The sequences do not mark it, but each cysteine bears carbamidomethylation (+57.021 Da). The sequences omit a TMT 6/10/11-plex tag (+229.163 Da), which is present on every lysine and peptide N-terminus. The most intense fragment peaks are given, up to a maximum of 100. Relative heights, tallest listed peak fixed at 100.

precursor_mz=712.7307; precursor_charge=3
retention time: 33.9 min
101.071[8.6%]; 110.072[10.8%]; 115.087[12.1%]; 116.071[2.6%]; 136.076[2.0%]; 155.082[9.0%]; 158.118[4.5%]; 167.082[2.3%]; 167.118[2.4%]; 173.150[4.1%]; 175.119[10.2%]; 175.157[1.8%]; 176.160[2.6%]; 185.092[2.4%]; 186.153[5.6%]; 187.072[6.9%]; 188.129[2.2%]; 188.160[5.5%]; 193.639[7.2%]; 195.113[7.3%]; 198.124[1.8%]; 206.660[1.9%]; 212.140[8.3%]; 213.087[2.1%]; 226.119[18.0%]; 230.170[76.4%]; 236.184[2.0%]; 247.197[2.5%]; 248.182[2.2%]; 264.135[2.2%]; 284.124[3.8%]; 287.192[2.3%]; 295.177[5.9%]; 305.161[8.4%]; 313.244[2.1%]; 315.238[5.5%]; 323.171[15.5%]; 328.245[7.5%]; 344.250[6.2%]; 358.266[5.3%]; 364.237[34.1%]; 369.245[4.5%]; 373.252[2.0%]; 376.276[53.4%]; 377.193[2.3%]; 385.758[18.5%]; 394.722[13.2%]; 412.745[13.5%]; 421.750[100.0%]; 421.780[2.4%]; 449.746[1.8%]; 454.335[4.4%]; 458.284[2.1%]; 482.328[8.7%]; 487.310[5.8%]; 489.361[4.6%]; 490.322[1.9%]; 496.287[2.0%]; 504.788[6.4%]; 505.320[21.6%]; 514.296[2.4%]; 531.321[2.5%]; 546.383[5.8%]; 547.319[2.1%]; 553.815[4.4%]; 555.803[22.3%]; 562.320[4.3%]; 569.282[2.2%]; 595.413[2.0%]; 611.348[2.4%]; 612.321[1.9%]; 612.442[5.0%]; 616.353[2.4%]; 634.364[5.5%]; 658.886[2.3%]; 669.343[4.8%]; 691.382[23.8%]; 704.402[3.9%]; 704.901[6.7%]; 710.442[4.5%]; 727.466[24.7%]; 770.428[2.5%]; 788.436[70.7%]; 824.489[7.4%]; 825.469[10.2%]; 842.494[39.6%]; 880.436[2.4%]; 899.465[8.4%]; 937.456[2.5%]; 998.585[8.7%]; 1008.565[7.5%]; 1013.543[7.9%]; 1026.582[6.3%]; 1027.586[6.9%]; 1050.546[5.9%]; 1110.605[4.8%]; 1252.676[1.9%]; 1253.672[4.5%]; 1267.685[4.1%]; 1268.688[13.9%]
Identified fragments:
376.276 y1 +K
505.320 y2 +E
634.364 y3 +E
691.382 y4 +G
788.436 y5 +P
394.722 y5²⁺
1013.543 y7 +PQ
1110.605 y8 +P
555.803 y8²⁺
193.639 b1²⁺ +R
612.442 b3 +IL
727.466 b4 +D
364.237 b4²⁺
842.494 b5 +D
421.750 b5²⁺
1026.582 b7 +PS
562.320 b8²⁺ +P
358.266 y1-H2O
487.310 y2-H2O
616.353 y3-H2O
770.428 y5-H2O
899.465 y6-NH3
449.746 y6-H2O²⁺
482.328 b2-NH3
595.413 b3-NH3
710.442 b4-NH3
824.489 b5-H2O
825.469 b5-NH3
412.745 b5-H2O²⁺
1008.565 b7-H2O
504.788 b7-H2O²⁺
998.585 a7
155.082 internal-PG
167.082 internal-PS-H2O
167.118 internal-PP-CO
185.092 internal-PS
187.072 internal-GE
195.113 internal-PP
198.124 internal-PQ-CO
213.087 internal-DP
226.119 internal-PQ
284.124 internal-PGE
323.171 internal-PPQ
101.071 imm. Q
230.170 intact tag
1027.586 b7 iso1
Match: RILDDPSPPQPGEEK
Estimated confidence: 99%
Other contenders: none found
Modifications: only the fixed ones
Theoretical neutral mass: 2135.1628 Da
Precursor error: +3.5 ppm
Matched intensity: 74%
Backbone bonds with an ion: 11 of 14
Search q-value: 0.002
Species: Mus musculus
Observed mass: 2135.170 Da
Specificity: one end was not made by the enzyme
Order not shown by the fragments: P6-S7, P9-Q10

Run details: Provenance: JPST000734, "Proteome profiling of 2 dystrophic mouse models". Material from Mus musculus was analysed. Sample details: strain: C57BL/6 background; material: tibialis anterior muscle; health: mixed: healthy and Duchenne muscular dystrophy models; multiplexed genotypes: wild type, mdx, mdx52 (3 mice each); fraction: IEF fraction 39. Proteolytic enzyme: trypsin. Run on Q Exactive, fragmented with HCD.